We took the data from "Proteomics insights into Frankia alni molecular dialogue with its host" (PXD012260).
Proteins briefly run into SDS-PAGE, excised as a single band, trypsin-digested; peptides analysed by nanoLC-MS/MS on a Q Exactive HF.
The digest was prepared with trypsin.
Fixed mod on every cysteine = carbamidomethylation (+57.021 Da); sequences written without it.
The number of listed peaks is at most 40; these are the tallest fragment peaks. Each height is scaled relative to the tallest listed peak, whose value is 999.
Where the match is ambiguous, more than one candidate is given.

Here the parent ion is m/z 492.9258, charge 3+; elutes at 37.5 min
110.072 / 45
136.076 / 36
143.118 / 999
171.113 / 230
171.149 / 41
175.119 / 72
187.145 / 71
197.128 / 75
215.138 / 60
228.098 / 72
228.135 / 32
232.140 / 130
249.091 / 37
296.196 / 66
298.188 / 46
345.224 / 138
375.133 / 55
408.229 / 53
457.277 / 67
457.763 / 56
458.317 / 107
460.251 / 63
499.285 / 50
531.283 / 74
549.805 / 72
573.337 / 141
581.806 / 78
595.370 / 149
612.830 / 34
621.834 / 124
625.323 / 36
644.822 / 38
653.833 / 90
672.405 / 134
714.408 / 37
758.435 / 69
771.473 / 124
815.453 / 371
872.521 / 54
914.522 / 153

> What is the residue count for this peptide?
Peptide length = 14 residues.

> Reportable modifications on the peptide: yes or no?
Yes - oxidation on M6.

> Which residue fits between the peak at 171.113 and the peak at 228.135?
Here the gap is 57.022, a match for glycine (G) with its residue mass of 57.021.

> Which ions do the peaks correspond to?
y1 +R at 175.119; y2 +G at 232.140; y3 +I at 345.224; y5 +HL at 595.370; y5^2 at 298.188; y6 +Y at 758.435; y7 +G at 815.453; y7^2 at 408.229; y8 +V at 914.522; y8^2 at 457.763; y9^2 +M[Oxidation] at 531.283; y10^2 +T at 581.806; y11^2 +S at 625.323; y12^2 +G at 653.833; b2 +GL at 171.113; b3 +G at 228.135; y9-CH4SO^2 at 499.285; y10-CH4SO^2 at 549.805; y12-CH4SO^2 at 621.834; y12-H2O^2 at 644.822; a2 at 143.118; internal-TM[Oxidation] at 249.091; imm(H) at 110.072; imm(Y) at 136.076

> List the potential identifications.
  GLGSTM[Oxidation]VGYHLIGR | 0.99

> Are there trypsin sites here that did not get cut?
Missed cleavages: none.

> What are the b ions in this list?
b2 and b3.

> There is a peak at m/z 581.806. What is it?
m/z 581.806 is due to y10^2, that is, the last 10 residues (TMVGYHLIGR), charge 2+.